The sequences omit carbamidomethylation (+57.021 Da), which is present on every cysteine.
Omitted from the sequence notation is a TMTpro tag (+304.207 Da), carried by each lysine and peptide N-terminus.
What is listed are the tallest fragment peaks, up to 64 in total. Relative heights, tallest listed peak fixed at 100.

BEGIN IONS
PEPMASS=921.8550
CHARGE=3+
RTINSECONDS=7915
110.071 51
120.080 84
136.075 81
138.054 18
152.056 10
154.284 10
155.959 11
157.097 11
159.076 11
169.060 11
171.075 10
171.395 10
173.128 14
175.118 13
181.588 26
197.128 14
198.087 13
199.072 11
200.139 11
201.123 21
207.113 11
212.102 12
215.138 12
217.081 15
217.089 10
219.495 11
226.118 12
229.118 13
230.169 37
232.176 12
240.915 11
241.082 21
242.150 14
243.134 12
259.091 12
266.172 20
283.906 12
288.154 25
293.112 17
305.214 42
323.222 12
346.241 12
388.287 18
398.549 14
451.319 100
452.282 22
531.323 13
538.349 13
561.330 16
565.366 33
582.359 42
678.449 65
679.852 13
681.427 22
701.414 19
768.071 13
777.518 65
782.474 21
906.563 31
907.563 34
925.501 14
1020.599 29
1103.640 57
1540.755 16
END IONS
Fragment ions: 451.319 = y1 +K, 582.359 = y2 +M, 681.427 = y3 +V, 782.474 = y4 +T, 452.282 = b1 +F, 565.366 = b2 +I, 678.449 = b3 +L, 777.518 = b4 +V, 906.563 = b5 +E, 1020.599 = b6 +N, 1103.640 = b7-H2O, 173.128 = int. TV-CO, 201.123 = int. TV, 229.118 = int. VE, 241.082 = int. EE-H2O, 242.150 = int. LQ, 259.091 = int. EE, 293.112 = int. YE, 120.080 = immonium F, 136.075 = immonium Y, 305.214 = whole tag, 907.563 = b5 iso1
Proposed sequence: FILVENTYEEVVLQTVMK - 99%
Modified residues: only the fixed ones | Error: +0.2 ppm | Bonds covered: 10 of 17 | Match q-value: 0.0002 | Source protein: Protein Niban 2 (Niban2, Q8R1F1) | Measured neutral mass: 2762.543 Da

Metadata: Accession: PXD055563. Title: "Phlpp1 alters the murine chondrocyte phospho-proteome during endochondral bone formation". The sample originates from Mus musculus. Sample conditions: material: chondrocytes; extract: phosphopeptide enriched (Fe-NTA); fraction: 01. Proteolysis: trypsin. Spectra were acquired on Orbitrap Fusion Lumos.